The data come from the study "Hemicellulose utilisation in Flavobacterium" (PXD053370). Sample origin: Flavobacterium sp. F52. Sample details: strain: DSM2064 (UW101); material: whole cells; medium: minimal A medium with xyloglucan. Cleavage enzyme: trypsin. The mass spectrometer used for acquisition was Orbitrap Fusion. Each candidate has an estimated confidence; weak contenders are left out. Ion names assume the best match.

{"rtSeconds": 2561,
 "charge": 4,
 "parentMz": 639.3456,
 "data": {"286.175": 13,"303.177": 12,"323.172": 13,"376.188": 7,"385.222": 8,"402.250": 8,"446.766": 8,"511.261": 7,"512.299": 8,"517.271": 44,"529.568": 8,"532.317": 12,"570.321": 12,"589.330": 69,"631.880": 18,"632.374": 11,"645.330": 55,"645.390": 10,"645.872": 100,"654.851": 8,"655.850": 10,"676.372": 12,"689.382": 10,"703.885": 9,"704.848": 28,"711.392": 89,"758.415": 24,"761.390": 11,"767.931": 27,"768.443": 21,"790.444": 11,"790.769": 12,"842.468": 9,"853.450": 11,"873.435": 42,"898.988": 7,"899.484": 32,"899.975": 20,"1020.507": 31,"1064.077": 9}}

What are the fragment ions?
m/z 303.18: y3
m/z 402.25: y4
m/z 517.27: y5
m/z 645.33: y6
m/z 323.17: y6^2
m/z 758.42: y7
m/z 873.44: y8
m/z 1020.51: y9
m/z 446.77: b8^2
m/z 589.33: b11^2
m/z 645.87: b12^2
m/z 711.39: b13^2
m/z 767.93: b14^2
m/z 512.30: b14^3
m/z 898.99: b16^2
m/z 385.22: y4-17
m/z 376.19: internal IFD

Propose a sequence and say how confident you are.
{"KPKPEQLAGIDIMIFDLQDVGAR": 0.99}

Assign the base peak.
m/z 645.872 is b12^2: the first 12 residues (KPKPEQLAGIDI), charge 2+.

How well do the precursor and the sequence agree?
Against the calculated m/z of 639.3479, the error is -3.6 ppm.

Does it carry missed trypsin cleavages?
No, none.

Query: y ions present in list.
y3, y4, y5, y6, y7, y8 and y9.